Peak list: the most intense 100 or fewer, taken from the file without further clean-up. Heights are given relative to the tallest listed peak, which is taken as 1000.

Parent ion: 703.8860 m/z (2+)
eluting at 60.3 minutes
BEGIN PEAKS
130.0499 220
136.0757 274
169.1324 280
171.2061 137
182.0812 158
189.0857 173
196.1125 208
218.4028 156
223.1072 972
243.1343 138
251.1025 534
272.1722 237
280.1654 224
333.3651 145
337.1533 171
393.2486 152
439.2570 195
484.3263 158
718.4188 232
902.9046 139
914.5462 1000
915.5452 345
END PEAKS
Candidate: SYIEPVSFIVPR
Confidence: very likely
Modified residues: none
Mass error: -2.2 ppm
Matched intensity: 65%
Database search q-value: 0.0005
Stretches of unproven order: S1-Y2, I3-E4, P5-V6, S7-F8, I9-V10, P11-R12
Labelled peaks: 136.0757 [immonium Y] | 223.1072 [a2] | 243.1343 [internal-IE] | 251.1025 [b2] | 272.1722 [y2] | 439.2570 [internal-IEPV] | 484.3263 [y4] | 718.4188 [y6] | 914.5462 [y8] | 915.5452 [y8 13C]

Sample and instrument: Recorded for this sample: material: conidial surface peptides (trypsin shaving); medium: potato dextrose agar. The digest was prepared with trypsin. The instrument used was Q Exactive HF.